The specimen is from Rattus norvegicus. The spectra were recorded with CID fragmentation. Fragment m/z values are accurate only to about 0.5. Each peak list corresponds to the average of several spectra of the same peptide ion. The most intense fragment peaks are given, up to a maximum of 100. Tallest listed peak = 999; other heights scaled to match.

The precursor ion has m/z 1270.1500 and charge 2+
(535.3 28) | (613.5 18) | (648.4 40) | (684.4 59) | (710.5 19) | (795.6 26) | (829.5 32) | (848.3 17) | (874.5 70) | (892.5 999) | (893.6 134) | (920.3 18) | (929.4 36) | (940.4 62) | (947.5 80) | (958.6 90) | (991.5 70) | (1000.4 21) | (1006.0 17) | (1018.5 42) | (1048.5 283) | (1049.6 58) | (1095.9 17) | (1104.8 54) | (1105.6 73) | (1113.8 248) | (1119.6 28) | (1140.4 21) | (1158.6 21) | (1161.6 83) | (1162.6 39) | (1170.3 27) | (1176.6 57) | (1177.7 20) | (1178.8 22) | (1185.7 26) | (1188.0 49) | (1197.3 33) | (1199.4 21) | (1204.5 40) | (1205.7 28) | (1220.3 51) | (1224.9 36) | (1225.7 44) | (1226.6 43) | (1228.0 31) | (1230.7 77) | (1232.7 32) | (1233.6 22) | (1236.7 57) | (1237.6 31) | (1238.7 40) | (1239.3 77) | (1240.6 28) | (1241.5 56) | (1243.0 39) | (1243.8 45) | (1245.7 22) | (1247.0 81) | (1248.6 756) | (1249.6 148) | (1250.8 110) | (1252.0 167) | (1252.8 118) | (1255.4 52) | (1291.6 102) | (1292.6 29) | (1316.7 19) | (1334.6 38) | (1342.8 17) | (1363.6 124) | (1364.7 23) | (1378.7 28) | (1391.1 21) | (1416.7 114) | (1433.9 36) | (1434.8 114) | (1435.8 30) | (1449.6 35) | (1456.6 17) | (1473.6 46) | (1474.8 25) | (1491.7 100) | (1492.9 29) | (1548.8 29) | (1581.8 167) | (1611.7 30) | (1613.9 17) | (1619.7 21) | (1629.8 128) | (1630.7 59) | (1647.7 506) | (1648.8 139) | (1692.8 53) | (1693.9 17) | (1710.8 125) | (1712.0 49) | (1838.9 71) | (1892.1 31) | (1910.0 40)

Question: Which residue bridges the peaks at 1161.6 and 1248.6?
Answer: The distance between the peaks is 87.0, which fits the residue mass of serine (S), 87.0.

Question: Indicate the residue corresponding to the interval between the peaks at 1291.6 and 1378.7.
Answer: A residue mass of 87.0, that of serine (S), matches the observed gap of 87.1.

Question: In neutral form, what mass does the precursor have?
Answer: Subtract 1.00728 from the m/z and multiply the result by 2: 2538.285 Da.

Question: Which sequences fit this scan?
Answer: {"VVDNTTAKEFADSLGVPFLETSAK": 0.99}

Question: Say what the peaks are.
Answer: 535.3 = y5, 648.4 = y6, 684.4 = b7-NH3, 829.5 = b8, 874.5 = y8-H2O, 892.5 = y8, 893.6 = y8 isotope, 940.4 = b9-H2O, 958.6 = b9, 991.5 = y9, 1048.5 = y10, 1049.6 = y10 isotope, 1105.6 = b10, 1113.8 = y21++, 1158.6 = b11-H2O, 1161.6 = y11, 1162.6 = y11 isotope, 1176.6 = b11, 1177.7 = b11 isotope, 1230.7 = y12-H2O, 1248.6 = y12, 1249.6 = y12 isotope, 1291.6 = b12, 1292.6 = b12 isotope, 1363.6 = y13, 1364.7 = y13 isotope, 1378.7 = b13, 1416.7 = y14-H2O, 1434.8 = y14, 1435.8 = y14 isotope, 1473.6 = b14-H2O, 1491.7 = b14, 1548.8 = b15, 1581.8 = y15, 1629.8 = b16-H2O, 1647.7 = b16, 1648.8 = b16 isotope, 1692.8 = y16-H2O, 1693.9 = y16-H2O isotope, 1710.8 = y16, 1712.0 = y16 isotope, 1838.9 = y17, 1910.0 = y18

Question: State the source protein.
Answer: Ras-related protein Rab-1B (Rab1b, P10536), residues 130 to 153.

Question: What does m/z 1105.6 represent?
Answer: The signal at m/z 1105.6 corresponds to b10, namely the first 10 residues (VVDNTTAKEF), charge 1+.